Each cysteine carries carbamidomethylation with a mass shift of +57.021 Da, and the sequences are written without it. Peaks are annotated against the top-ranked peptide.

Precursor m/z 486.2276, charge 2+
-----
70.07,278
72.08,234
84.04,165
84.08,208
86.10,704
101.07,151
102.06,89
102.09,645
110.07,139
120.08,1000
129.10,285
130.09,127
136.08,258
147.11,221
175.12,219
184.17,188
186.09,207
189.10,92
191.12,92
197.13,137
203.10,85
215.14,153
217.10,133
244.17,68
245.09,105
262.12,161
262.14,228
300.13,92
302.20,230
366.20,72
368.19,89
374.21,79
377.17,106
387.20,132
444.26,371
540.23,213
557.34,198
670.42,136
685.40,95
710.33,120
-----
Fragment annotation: {"72.08": "imm. V", "84.08": "imm. K-NH3", "120.08": "imm. F", "129.10": "y1-H2O", "130.09": "y1-NH3", "136.08": "imm. Y", "147.11": "y1", "245.09": "b2-NH3", "262.12": "b2", "262.14": "y2", "377.17": "y3", "540.23": "y4", "710.33": "y6"}
Sequence: FNAVYDDK [very high, 99%]
PTMs: none | Chemical formula: C44H62N10O15 | Calculated monoisotopic mass: 970.4396 Da | Mass error: +1.1 ppm | Bond coverage: 5 of 7 | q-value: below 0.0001 | Source protein: Sulfotransferase (sult2st2, A0EXC5) | Protein's organism: Danio rerio | Order not fixed by the main ion series: F1-N2, A3-V4

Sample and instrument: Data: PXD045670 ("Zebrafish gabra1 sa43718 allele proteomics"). The origin of the sample is Danio rerio. The sample: material: whole brain homogenate. Digest: trypsin. Instrument | Q Exactive.